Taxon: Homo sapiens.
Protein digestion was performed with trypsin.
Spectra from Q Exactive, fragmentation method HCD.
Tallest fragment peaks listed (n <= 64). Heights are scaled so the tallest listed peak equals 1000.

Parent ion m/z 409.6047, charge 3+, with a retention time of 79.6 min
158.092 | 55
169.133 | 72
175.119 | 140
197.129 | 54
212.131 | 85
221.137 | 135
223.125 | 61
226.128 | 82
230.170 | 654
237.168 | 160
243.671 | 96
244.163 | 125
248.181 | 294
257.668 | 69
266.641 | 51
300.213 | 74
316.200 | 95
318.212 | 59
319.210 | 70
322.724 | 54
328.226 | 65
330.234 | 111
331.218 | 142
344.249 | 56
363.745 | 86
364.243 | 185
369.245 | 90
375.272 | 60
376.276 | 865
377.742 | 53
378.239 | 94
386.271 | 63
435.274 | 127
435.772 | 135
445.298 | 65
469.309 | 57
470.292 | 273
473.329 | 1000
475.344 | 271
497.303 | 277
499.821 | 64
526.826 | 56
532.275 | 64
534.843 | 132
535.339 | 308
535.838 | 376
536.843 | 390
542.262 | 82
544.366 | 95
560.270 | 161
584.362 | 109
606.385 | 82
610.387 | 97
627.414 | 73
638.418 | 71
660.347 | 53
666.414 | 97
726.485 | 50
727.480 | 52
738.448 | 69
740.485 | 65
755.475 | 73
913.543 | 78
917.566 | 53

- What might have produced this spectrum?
  1) [+229.1629]-TRPVAPK[+229.1629] 0.99

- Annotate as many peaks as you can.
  {"230.170": "whole tag", "237.168": "y2++", "244.163": "b2++", "331.218": "b1+", "376.276": "y1+", "377.742": "b5++", "469.309": "b2-H2O+", "470.292": "b2-NH3+", "473.329": "y2+", "544.366": "y3+", "666.414": "b4-NH3+", "740.485": "y5+"}

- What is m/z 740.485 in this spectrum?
  m/z 740.485 is identified as y5+, representing the last 5 residues (PVAPK), charge 1+.

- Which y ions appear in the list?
  y1, y2, y3 and y5.

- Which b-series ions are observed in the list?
  b1, b2 and b5.

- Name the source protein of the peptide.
  Pre-B-cell leukemia transcription factor 2 (PBX2, P40425), residues 200 to 206.